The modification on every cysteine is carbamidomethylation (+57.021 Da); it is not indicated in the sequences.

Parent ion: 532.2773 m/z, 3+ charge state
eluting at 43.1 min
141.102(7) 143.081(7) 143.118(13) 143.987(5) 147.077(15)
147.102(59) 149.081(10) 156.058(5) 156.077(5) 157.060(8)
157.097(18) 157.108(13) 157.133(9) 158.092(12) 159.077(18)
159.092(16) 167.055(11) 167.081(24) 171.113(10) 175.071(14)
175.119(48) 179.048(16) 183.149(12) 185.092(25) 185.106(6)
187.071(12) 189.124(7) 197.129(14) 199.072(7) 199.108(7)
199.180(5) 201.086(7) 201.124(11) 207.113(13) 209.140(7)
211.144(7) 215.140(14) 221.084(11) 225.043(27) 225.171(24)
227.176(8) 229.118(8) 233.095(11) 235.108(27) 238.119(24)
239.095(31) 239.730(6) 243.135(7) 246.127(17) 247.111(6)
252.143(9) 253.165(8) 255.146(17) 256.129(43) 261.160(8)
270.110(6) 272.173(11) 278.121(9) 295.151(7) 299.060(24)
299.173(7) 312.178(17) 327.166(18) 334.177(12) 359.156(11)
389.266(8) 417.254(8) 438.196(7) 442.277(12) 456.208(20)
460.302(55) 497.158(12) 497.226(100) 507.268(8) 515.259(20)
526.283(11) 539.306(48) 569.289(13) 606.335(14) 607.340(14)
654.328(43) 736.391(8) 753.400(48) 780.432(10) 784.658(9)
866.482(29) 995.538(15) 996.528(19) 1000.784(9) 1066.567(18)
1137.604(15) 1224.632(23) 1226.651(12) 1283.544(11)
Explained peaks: 175.119 = y1+, 312.178 = y2+, 539.306 = y4+, 654.328 = y5+, 753.400 = y6+, 866.482 = y7+, 995.538 = y8+, 1066.567 = y9+, 1137.604 = y10+, 1224.632 = y11+, 175.071 = b2+, 157.108 = y1-H2O+, 158.092 = y1-NH3+, 295.151 = y2-NH3+, 157.060 = b2-H2O+, 256.129 = b3-H2O+, 147.077 = a2+, 327.166 = internal PSAA, 359.156 = internal SAAE, 456.208 = internal PSAAE, 569.289 = internal PSAAEL
Best hit: SSVPSAAELVDNIHR - secure
PTMs: none | Formula: C67H111N21O24 | Calculated mass: 1593.8111 Da | Precursor mass error: -0.6 ppm | Bond coverage: 11 of 14 | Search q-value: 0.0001 | Source protein: Uncharacterized protein (MMYC01_209694, A0A175VT98) | Taxon: Madurella mycetomatis | Neutral mass: 1593.810 Da | Residues the ladder does not order: V3-P4, N12-I13

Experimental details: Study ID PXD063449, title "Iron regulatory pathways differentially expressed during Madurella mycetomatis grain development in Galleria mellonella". Species sampled: Madurella mycetomatis. Experimental condition: strain: MM55; material: mycelia; treatment: iron limitation; time: 7 days; medium: iron-deplete yeast nitrogen base with glucose and glutamine, pH 6.5; extract: SDS lysate, FASP tryptic digest. enzyme=trypsin. Mass spectrometer Q Exactive, fragmentation HCD.